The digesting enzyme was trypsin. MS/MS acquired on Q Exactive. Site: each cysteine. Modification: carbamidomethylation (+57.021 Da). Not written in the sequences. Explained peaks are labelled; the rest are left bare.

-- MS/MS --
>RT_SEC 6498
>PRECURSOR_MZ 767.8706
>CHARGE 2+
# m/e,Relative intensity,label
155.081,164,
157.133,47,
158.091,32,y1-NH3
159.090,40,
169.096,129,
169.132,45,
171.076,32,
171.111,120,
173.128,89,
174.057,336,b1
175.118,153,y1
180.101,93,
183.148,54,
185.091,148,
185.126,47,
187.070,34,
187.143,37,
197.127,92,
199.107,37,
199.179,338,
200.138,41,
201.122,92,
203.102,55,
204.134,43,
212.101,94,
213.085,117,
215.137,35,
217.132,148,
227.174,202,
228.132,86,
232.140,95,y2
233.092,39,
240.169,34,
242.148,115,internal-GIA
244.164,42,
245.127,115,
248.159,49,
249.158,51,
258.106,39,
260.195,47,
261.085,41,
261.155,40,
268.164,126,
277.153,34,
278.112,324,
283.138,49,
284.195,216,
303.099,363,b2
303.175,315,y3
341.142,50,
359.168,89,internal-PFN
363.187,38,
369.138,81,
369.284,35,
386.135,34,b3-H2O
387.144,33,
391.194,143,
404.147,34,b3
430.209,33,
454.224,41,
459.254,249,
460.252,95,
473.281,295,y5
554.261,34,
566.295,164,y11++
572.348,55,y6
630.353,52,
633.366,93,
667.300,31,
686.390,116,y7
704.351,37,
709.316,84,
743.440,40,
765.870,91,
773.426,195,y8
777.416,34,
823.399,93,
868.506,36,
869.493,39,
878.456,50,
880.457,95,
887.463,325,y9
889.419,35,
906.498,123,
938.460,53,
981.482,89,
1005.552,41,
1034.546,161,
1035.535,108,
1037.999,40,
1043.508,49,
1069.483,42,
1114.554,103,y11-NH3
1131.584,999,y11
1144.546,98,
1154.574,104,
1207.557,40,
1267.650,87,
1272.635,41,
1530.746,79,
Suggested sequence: [Acetyl]-METPFNSNVGIAGR
Chance of being right: 99%
Mods: acetylation on the N-terminus
Mass error: +1.3 ppm
Order taken from the database: P4-F5, G10-I11